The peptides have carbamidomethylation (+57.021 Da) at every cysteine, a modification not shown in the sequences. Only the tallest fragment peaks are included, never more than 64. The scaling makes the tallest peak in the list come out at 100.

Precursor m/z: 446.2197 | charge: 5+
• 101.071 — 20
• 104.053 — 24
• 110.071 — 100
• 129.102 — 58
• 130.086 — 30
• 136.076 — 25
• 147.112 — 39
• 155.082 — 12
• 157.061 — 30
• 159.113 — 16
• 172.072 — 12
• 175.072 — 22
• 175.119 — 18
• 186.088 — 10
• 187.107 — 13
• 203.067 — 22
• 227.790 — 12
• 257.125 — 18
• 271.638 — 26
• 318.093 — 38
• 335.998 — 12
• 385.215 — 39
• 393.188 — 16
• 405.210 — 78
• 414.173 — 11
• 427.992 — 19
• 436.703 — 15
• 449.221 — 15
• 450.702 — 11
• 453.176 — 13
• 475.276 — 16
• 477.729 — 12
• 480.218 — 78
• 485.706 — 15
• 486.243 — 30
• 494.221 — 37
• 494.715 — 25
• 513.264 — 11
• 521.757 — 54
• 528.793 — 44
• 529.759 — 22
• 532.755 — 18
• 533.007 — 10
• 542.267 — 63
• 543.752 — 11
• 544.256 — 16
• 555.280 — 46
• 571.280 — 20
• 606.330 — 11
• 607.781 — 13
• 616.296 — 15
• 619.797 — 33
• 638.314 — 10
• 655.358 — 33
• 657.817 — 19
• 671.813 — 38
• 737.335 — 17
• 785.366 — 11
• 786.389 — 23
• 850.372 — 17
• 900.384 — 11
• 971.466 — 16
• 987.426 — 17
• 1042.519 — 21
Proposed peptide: VSDDVYRNHVAGQMLHGGGSK
Confidence in the match: high
Also possible: none
PTMs: none; Calculated mass: 2226.0600 Da; Error: +1.0 ppm; Share of listed intensity explained: 56%
Peaks accounted for: 110.071: imm. H | 405.210: y5 | 542.267: y6 | 129.102: y1-H2O | 521.757: y11(2+) | 147.112: y1 | 318.093: internal SDD | 655.358: y7 | 619.797: b11-H2O(2+) | 130.086: y1-NH3 | 486.243: y10(2+) | 271.638: y6(2+) | 136.076: imm. Y | 104.053: imm. M | 786.389: y8 | 203.067: internal SD | 175.072: internal SD-CO | 1042.519: y11 | 101.071: imm. Q | 571.280: y16(3+) | 257.125: internal AGQ | 971.466: y10 | 159.113: a2 | 449.221: y9-NH3(2+) | 187.107: b2 | 477.729: y10-NH3(2+) | 172.072: internal GGG | 543.752: b9(2+) | 638.314: y7-NH3 | 186.088: internal GQ

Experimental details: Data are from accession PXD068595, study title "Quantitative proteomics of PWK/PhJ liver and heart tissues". Sample: Mus musculus. Recorded for this sample: strain: PWK/PhJ; material: heart. Enzyme: trypsin. Instrument = Orbitrap Exploris 480; fragmentation = HCD.